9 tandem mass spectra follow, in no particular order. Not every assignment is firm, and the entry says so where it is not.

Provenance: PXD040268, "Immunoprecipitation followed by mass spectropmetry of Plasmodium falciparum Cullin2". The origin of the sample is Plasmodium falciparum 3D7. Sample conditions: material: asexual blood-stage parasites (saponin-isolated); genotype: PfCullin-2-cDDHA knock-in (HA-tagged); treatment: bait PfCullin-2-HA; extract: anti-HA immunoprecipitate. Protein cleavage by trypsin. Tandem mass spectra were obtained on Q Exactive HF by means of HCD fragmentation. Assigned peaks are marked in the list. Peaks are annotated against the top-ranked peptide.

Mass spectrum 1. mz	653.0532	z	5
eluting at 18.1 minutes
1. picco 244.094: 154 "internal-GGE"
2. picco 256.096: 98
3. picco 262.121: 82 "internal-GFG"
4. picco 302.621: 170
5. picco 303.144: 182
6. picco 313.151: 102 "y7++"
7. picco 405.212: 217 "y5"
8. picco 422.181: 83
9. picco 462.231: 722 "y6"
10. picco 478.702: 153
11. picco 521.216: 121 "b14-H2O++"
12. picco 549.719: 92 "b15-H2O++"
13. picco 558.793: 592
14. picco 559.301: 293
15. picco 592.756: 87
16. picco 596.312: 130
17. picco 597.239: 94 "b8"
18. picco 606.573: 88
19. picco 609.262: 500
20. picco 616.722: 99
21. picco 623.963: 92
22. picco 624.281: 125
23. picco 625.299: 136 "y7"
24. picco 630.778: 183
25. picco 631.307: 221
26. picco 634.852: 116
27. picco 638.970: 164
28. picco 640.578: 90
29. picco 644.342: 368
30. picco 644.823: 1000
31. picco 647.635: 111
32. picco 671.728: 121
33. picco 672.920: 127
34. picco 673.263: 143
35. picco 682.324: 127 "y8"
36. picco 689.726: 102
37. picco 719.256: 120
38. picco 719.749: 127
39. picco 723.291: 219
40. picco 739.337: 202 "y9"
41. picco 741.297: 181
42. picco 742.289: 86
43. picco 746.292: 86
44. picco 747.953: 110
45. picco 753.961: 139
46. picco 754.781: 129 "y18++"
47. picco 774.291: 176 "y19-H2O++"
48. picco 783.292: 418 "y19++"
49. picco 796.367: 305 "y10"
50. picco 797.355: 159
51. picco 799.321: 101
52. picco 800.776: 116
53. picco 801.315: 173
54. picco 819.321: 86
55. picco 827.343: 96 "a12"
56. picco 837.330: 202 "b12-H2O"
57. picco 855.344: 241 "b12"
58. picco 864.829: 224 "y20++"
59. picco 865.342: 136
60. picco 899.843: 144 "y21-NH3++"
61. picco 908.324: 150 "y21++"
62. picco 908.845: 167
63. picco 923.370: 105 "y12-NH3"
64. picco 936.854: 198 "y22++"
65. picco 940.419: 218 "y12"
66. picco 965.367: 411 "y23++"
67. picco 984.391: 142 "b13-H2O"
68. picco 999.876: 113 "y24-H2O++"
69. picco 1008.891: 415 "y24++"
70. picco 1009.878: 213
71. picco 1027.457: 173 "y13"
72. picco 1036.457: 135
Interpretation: GGSGGSHGGGSGFGGESGGSYGGGEEASGSGGGYGGGSGK with a calcium ion in place of two protons (+37.947 Da); the site is not settled [40%]; alternatively something else [60%]

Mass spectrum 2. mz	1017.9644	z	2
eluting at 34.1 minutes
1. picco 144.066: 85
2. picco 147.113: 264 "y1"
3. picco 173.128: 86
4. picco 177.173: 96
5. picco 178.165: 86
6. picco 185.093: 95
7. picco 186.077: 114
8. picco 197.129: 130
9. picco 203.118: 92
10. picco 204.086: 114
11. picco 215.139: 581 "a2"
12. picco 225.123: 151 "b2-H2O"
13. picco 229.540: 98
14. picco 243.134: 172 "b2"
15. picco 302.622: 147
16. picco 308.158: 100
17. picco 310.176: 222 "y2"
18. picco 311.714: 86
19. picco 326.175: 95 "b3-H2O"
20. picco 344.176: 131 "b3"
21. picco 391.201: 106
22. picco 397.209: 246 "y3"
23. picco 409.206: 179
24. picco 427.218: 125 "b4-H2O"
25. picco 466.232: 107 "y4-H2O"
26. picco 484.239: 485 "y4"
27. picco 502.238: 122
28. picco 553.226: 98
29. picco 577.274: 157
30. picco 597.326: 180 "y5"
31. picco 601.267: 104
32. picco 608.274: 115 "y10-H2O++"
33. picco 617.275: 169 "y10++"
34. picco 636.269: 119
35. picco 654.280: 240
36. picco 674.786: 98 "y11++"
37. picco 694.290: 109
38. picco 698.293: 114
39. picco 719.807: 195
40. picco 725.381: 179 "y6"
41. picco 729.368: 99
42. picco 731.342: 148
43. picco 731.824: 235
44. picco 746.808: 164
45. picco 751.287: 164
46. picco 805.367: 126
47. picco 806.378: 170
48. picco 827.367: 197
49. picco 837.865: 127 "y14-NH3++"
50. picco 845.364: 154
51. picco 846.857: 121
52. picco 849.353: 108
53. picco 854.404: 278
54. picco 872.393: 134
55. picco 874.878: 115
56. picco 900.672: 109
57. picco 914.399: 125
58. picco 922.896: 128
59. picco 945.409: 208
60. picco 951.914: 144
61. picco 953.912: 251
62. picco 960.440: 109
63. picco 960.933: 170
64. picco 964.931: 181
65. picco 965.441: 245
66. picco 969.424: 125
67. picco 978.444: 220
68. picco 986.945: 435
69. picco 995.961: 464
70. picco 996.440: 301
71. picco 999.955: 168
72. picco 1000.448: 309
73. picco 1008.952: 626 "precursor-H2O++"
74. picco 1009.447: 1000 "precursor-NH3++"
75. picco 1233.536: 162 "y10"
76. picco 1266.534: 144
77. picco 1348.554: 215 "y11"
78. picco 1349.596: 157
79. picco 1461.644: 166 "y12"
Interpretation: ELTTEIDNNIEQISSYK and a calcium ion in place of two protons (+37.947 Da), position not fixed by the fragments [90%]

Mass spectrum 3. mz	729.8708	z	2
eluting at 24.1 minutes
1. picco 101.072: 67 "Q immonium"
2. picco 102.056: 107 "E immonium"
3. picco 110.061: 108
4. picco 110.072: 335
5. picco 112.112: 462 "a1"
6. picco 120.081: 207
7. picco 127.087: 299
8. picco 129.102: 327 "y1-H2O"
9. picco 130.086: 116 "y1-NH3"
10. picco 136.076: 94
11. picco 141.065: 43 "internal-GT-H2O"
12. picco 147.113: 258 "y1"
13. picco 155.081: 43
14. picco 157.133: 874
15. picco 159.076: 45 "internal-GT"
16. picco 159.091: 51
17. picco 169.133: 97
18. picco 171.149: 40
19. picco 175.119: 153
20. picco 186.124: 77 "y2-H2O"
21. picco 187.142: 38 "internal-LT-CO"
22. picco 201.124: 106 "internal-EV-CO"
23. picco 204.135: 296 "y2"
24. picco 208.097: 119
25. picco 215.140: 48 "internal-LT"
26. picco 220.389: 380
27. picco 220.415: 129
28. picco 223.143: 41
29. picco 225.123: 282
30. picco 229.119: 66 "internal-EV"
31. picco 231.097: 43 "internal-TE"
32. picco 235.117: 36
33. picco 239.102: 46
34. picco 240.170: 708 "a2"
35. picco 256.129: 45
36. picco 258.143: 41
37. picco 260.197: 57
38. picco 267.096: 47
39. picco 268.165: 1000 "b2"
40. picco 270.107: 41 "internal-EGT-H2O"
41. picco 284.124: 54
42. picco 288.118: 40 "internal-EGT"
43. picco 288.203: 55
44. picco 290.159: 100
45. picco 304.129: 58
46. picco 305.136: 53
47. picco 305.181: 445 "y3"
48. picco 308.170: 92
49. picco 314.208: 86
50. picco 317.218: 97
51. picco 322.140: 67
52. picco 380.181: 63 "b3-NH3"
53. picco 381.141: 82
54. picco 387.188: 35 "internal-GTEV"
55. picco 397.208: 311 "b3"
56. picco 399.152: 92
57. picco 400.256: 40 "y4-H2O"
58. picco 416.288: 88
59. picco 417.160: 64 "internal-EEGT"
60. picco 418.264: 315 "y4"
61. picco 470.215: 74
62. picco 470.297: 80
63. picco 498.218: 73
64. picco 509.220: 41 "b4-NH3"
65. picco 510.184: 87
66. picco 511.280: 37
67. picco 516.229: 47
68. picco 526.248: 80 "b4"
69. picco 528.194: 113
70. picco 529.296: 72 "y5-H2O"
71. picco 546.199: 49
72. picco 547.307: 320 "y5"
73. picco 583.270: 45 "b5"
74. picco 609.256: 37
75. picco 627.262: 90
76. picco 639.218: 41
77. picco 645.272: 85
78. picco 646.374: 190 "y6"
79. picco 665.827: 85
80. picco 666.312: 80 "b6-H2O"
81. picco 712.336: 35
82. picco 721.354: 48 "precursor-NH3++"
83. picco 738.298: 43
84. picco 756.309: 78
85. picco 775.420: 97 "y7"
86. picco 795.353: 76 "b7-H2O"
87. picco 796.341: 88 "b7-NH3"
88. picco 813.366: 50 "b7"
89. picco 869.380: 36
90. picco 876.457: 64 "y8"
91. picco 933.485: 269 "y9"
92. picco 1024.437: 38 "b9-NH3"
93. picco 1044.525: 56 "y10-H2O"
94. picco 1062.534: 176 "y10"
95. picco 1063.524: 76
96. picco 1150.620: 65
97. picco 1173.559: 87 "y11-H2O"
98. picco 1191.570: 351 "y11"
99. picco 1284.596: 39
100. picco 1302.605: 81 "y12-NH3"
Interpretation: [Delta:H(2)C(2)]-IQEEGTEVELTGK [85%]; alternatively something else [15%]

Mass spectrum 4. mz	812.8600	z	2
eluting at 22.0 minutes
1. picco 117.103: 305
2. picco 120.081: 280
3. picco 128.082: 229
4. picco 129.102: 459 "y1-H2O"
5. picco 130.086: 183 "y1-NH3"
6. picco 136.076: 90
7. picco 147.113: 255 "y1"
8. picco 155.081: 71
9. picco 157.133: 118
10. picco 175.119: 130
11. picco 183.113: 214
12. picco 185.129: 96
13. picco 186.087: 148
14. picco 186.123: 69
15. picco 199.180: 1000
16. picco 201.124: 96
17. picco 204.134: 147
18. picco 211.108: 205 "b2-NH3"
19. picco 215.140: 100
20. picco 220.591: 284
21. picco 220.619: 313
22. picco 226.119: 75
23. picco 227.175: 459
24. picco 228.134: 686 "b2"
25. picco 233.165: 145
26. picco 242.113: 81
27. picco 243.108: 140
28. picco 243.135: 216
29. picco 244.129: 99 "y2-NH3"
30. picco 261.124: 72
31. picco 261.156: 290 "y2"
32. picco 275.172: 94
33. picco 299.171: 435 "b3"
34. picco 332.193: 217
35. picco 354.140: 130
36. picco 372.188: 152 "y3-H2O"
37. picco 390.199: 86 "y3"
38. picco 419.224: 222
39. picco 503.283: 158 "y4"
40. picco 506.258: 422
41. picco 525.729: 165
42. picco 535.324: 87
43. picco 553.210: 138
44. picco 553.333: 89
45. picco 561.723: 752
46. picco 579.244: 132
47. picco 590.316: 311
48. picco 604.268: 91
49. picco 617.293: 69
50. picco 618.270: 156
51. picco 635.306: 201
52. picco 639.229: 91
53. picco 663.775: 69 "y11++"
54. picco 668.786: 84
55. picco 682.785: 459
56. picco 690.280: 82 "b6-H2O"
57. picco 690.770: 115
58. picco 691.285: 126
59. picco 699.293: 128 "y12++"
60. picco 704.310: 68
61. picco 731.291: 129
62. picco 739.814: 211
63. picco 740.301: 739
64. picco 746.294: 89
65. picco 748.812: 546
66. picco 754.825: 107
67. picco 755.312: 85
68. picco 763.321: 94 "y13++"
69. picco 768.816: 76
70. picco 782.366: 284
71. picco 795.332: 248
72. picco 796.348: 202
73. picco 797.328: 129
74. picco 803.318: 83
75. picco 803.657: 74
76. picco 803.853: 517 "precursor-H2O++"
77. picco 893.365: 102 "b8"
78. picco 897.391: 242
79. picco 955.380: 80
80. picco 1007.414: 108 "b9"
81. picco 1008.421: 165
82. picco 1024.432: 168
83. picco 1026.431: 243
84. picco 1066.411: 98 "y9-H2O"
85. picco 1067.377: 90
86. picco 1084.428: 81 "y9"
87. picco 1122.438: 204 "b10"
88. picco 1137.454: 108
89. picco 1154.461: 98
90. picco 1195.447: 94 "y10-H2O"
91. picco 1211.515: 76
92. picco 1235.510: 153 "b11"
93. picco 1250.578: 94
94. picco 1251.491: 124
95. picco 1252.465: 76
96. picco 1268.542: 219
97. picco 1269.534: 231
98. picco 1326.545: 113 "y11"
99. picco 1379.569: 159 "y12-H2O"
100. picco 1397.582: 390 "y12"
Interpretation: VQALEEANNDLENK plus a calcium ion in place of two protons (+37.947 Da), site not determined [90%]

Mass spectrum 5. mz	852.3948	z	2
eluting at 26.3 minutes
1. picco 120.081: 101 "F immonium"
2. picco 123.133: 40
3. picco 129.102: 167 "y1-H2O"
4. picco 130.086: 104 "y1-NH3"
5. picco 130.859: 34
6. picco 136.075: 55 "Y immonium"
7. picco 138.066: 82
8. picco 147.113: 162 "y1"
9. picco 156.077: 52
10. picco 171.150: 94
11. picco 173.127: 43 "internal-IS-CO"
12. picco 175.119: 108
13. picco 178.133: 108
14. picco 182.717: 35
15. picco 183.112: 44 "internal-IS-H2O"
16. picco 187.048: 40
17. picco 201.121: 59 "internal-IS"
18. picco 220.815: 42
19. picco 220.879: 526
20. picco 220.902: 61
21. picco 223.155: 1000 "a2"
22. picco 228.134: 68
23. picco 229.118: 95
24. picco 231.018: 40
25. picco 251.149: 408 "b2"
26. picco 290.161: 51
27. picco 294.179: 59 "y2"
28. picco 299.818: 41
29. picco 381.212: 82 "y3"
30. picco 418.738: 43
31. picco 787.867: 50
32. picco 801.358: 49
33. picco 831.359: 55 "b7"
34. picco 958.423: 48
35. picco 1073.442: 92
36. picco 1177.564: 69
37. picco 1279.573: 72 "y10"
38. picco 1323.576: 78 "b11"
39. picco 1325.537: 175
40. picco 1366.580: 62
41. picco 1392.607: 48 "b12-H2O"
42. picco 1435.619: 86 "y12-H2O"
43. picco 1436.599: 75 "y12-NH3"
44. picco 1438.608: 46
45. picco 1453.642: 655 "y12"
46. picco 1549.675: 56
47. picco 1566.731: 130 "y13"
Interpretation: HISSNEYIIEDSFK with a sodium ion in place of a proton (+21.982 Da) (unlocalised) [90%]

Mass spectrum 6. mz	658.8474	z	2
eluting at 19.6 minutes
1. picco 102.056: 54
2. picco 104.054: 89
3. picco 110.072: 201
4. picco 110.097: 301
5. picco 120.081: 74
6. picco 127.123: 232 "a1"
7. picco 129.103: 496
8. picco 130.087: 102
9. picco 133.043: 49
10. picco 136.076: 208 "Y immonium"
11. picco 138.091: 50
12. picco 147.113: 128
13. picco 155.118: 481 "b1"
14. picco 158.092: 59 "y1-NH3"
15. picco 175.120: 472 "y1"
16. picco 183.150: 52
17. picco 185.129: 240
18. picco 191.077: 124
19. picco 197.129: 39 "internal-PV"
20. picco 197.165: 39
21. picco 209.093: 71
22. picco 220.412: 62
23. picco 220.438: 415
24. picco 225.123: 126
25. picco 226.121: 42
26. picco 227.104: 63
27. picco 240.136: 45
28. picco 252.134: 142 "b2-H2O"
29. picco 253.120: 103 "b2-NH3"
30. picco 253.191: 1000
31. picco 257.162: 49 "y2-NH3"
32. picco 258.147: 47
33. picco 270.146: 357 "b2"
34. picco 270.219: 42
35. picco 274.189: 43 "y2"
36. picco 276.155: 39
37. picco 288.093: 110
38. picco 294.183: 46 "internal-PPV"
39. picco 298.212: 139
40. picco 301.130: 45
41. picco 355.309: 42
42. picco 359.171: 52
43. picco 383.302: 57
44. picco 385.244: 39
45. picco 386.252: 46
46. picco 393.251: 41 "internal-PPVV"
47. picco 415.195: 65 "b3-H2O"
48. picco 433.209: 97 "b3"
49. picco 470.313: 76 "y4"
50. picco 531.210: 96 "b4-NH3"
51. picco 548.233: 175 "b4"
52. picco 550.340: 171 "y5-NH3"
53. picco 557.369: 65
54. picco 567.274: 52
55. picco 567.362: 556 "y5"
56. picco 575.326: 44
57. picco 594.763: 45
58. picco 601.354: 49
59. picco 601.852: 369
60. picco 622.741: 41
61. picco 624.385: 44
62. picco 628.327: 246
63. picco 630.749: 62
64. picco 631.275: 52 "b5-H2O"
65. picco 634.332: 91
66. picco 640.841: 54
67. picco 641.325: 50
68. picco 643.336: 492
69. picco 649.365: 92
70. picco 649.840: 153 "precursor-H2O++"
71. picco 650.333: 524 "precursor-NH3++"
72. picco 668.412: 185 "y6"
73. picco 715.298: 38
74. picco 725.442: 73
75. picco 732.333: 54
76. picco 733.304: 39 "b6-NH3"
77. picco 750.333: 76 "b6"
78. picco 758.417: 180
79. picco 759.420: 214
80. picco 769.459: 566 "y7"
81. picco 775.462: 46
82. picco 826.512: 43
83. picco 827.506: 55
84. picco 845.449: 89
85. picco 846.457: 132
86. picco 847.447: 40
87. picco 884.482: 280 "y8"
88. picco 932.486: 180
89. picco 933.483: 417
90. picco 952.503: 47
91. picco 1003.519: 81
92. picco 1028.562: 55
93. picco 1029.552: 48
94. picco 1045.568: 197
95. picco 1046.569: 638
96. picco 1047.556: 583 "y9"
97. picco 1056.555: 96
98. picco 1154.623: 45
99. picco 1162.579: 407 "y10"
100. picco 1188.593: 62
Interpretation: [Delta:H(2)C(2)]-KDYDTTPPVVR [90%]

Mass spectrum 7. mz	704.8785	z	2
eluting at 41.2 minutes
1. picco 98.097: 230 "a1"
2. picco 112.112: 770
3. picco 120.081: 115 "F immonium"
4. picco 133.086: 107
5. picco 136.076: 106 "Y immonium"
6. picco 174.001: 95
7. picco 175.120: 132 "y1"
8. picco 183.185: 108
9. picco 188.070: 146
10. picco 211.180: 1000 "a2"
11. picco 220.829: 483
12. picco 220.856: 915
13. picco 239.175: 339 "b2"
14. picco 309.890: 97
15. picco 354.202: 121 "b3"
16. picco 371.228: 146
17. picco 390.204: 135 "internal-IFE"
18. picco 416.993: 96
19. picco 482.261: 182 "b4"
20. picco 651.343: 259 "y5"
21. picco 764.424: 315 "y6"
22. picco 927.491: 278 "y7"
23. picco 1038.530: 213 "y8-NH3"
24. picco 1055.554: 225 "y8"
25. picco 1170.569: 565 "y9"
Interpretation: [Delta:H(2)C(2)]-VLDQYIFELSR [80%]; alternatively something else [20%]

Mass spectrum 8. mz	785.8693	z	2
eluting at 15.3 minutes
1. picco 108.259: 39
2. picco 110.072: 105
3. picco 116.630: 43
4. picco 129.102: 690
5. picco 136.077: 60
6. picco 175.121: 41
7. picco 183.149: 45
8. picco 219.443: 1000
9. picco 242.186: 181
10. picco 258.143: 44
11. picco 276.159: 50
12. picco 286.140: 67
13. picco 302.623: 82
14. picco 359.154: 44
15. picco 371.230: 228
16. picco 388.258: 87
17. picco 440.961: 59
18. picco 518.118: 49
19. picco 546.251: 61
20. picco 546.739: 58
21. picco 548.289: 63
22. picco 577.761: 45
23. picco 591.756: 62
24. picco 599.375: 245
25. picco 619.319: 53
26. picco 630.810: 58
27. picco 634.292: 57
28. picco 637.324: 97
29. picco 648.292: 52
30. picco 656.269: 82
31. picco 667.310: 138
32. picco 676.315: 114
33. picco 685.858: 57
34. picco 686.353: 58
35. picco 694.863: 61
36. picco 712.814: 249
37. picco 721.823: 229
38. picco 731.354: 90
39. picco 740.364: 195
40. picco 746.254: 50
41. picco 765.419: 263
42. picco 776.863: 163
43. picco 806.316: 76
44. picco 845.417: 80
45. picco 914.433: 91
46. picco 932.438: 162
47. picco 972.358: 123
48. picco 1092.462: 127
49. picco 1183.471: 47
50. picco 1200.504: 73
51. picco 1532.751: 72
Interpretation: none found

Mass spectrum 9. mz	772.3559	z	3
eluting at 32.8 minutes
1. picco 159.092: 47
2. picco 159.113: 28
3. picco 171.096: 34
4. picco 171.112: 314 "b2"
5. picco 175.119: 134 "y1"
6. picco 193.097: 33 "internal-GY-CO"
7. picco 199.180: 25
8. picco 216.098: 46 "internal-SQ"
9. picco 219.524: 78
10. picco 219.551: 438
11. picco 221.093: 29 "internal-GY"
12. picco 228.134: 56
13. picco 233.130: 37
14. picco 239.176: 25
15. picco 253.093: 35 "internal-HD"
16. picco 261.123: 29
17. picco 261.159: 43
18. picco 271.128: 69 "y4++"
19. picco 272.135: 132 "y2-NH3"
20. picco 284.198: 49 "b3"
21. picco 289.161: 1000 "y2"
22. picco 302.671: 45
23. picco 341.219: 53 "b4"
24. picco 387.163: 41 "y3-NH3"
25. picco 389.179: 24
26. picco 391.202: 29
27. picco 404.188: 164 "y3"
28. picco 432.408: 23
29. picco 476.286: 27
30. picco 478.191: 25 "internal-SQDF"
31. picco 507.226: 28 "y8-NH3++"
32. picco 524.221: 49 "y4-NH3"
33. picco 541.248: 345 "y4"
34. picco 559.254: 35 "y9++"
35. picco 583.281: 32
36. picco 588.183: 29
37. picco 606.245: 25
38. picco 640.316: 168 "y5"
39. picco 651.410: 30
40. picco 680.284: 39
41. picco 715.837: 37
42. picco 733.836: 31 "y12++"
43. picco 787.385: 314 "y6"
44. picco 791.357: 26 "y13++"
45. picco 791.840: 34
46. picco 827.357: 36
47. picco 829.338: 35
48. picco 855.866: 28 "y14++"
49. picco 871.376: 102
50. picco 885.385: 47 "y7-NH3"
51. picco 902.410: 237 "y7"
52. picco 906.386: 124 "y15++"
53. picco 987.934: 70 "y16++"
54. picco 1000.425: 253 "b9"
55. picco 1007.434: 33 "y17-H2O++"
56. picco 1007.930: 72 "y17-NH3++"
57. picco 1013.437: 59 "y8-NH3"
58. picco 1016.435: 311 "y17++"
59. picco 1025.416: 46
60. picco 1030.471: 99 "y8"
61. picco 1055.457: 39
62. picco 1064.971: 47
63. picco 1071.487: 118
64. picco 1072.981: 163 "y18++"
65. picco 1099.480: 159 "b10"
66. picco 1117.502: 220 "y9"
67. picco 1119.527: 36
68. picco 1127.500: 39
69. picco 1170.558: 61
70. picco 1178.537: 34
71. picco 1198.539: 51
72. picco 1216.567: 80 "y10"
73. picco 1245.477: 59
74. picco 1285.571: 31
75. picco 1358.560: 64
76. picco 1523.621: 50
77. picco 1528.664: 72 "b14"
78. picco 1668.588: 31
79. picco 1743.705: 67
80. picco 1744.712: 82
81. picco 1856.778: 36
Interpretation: GILGYTEDEVVSQDFVHDNR, carrying a sodium ion in place of a proton (+21.982 Da) at an undetermined site [90%]